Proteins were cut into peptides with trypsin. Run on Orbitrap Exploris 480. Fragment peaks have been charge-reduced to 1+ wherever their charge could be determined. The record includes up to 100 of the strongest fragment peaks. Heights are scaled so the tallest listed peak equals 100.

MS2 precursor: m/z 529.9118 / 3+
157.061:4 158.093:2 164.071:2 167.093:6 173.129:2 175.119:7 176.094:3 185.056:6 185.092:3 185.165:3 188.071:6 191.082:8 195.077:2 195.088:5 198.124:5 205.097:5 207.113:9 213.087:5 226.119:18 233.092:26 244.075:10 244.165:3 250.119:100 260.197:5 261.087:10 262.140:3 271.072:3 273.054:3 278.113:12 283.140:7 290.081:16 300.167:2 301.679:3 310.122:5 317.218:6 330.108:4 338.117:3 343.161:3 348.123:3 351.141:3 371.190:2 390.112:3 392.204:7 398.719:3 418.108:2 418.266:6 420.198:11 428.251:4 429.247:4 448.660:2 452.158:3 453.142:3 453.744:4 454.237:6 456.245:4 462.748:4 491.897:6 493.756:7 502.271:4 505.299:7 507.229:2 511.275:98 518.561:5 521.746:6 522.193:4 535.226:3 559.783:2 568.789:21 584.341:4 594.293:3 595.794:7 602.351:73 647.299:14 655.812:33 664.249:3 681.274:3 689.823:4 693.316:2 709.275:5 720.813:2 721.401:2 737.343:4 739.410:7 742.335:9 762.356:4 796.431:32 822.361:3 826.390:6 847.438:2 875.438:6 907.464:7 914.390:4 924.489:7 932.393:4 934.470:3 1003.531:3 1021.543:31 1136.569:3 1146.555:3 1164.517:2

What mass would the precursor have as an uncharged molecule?
1586.714 Da, found by subtracting 1.00728 from the m/z and multiplying the difference by 3.

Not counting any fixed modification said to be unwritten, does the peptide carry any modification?
Yes. Present: propionamide on C3.

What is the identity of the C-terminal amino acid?
Lysine [K].

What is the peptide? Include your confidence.
- NYC[Propionamide]DPQGHPSTGLK - 0.90

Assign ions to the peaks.
- int. GH-CO, 167.093
- int. PS, 185.092
- int. GH, 195.088
- int. PQ-CO, 198.124
- int. DP, 213.087
- int. PQ, 226.119
- a2, 250.119
- y2, 260.197
- b2-NH3, 261.087
- b2, 278.113
- int. PQG, 283.140
- int. C[Propionamide]D, 290.081
- y6++, 301.679
- int. YC[Propionamide]-CO, 310.122
- y3, 317.218
- int. YC[Propionamide], 338.117
- int. PSTG, 343.161
- y8++, 398.719
- y4, 418.266
- int. PQGH, 420.198
- b3, 452.158
- int. YC[Propionamide]D, 453.142
- y9-H2O++, 453.744
- y9-NH3++, 454.237
- int. PSTGL, 456.245
- y9++, 462.748
- y13+++, 491.897
- y10-H2O++, 502.271
- y5, 505.299
- y10++, 511.275
- y11-H2O++, 559.783
- y11++, 568.789
- y6-H2O, 584.341
- y6, 602.351
- y12-NH3++, 647.299
- y12++, 655.812
- y7-H2O, 721.401
- y13++, 737.343
- y7, 739.410
- y8, 796.431
- y9-NH3, 907.464
- y9, 924.489
- y10-H2O, 1003.531
- y10, 1021.543
- y11, 1136.569